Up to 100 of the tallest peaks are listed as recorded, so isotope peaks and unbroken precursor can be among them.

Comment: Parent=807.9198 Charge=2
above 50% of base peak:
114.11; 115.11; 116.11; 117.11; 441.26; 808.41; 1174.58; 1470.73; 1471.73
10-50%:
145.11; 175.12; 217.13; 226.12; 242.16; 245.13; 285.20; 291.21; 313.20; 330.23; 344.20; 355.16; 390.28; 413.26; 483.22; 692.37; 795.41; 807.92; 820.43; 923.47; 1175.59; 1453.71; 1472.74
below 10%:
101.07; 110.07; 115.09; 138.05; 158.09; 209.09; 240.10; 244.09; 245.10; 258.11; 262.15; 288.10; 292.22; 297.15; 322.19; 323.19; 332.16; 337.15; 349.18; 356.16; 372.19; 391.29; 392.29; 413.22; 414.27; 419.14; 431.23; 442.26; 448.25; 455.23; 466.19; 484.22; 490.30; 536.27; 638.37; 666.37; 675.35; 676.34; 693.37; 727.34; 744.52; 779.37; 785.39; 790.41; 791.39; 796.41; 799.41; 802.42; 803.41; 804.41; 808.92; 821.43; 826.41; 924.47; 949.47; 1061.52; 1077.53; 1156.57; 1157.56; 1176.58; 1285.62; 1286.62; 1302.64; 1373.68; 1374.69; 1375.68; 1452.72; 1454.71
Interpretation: [iTRAQ4plex]-PAQPQEQPFVSSR
How sure: 99%
Mods: an iTRAQ 4-plex tag on the N-terminus | Error: -2.0 ppm | Backbone bonds with an ion: 11 of 12 | Source protein: Protein transport protein Sec23B (Sec23b, Q9D662) | Protein's organism: Mus musculus | Precursor neutral mass: 1613.825 Da | Order not fixed by the main ion series: P8-F9
Explained peaks:
| m/z | ion |
|---|---|
| 101.07 | imm. Q |
| 114.11 | tag reporter |
| 115.11 | tag reporter |
| 116.11 | tag reporter |
| 117.11 | tag reporter |
| 145.11 | whole tag |
| 158.09 | y1-NH3 |
| 175.12 | y1 |
| 217.13 | internal-PF-CO |
| 226.12 | internal-QP |
| 240.10 | internal-QE-H2O |
| 242.16 | b1 |
| 245.13 | internal-PF |
| 258.11 | internal-QE |
| 262.15 | y2 |
| 285.20 | a2 |
| 297.15 | internal-AQP |
| 313.20 | b2 |
| 332.16 | y3-NH3 |
| 337.15 | internal-PQE-H2O |
| 344.20 | internal-PFV |
| 349.18 | y3 |
| 355.16 | internal-PQE |
| 413.26 | a3 |
| 414.27 | a3 13C |
| 431.23 | y4-NH3 |
| 441.26 | b3 |
| 442.26 | b3 13C |
| 448.25 | y4 |
| 483.22 | internal-QPQE |
| 484.22 | internal-QPQE 13C |
| 638.37 | a5 |
| 666.37 | b5 |
| 675.35 | y6-NH3 |
| 676.34 | y6-NH3 13C |
| 692.37 | y6 |
| 693.37 | y6 13C |
| 727.34 | internal-PQEQPF |
| 795.41 | b6 |
| 796.41 | b6 13C |
| 799.41 | p-NH3++ |
| 802.42 | y7-H2O |
| 803.41 | y7-NH3 |
| 804.41 | y7-NH3 13C |
| 807.92 | p++ |
| 820.43 | y7 |
| 821.43 | y7 13C |
| 923.47 | b7 |
| 924.47 | b7 13C |
| 949.47 | y8 |
| 1077.53 | y9 |
| 1156.57 | y10-H2O |
| 1157.56 | y10-NH3 |
| 1174.58 | y10 |
| 1175.59 | y10 13C |
| 1176.58 | y10 13C2 |
| 1285.62 | y11-NH3 |
| 1286.62 | y11-NH3 13C |
| 1302.64 | y11 |
| 1373.68 | y12 |
| 1374.69 | y12 13C |
| 1375.68 | y12 13C2 |

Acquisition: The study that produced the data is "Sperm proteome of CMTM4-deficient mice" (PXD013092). Organism of origin: Mus musculus. Recorded for this sample: material: sperm; itraq mix: Cmtm4 knockout and wild type. Protein cleavage by trypsin. Instrument of acquisition: Q Exactive.